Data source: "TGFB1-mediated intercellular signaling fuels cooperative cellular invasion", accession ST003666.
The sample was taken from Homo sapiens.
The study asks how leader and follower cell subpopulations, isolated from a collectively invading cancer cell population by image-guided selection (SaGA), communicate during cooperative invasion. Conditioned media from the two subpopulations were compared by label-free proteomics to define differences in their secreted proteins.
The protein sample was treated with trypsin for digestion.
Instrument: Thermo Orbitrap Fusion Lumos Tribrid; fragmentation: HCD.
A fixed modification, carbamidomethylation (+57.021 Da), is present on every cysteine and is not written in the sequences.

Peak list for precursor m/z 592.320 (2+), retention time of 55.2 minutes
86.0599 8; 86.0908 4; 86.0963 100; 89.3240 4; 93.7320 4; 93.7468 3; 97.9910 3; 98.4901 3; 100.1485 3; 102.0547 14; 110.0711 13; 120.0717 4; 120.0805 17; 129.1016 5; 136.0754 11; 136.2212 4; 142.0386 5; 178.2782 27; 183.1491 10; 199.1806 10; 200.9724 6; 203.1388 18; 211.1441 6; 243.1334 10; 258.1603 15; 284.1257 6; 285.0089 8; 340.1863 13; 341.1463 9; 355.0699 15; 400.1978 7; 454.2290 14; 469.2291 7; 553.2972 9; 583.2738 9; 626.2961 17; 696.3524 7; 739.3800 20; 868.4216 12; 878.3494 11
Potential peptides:
* WVGGPEIELIA: 0.99
Modified residues: none | Matched intensity: 50% | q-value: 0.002 | Protein match: T-complex protein 1 subunit epsilon (CCT5, P48643) | Organism: Homo sapiens | Neutral mass: 1182.625 Da | Termini: one end was not made by the enzyme
Peak annotations: 203.1388 is y2; 400.1978 is b4; 626.2961 is b6; 739.3800 is b7; 868.4216 is b8; 258.1603 is a2; 284.1257 is internal-GPE; 340.1863 is internal-PEI; 341.1463 is internal-GGPE; 469.2291 is internal-PEIE; 86.0963 is imm L/I; 102.0547 is imm E